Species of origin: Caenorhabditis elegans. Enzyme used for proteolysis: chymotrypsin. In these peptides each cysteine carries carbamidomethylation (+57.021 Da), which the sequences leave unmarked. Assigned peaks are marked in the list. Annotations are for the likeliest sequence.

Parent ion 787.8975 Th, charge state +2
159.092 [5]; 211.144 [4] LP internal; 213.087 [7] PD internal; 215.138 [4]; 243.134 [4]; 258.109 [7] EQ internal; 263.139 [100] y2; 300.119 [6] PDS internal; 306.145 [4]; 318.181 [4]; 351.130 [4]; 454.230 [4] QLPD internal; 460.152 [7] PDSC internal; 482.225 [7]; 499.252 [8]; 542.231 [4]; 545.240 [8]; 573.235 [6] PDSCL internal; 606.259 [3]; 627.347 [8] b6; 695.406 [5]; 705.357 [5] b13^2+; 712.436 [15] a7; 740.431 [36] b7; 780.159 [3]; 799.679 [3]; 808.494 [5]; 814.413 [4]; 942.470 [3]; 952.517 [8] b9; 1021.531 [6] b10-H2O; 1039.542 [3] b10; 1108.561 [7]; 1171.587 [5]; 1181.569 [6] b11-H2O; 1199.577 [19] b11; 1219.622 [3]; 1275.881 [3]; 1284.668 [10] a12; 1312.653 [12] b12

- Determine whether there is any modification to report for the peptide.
  No.

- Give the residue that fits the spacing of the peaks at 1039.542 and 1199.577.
  gap=160.035; residue=cysteine (C) with carbamidomethylation; residue mass=160.031

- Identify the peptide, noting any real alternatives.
  KIGAEQLPDSCLPF (confidence 0.99)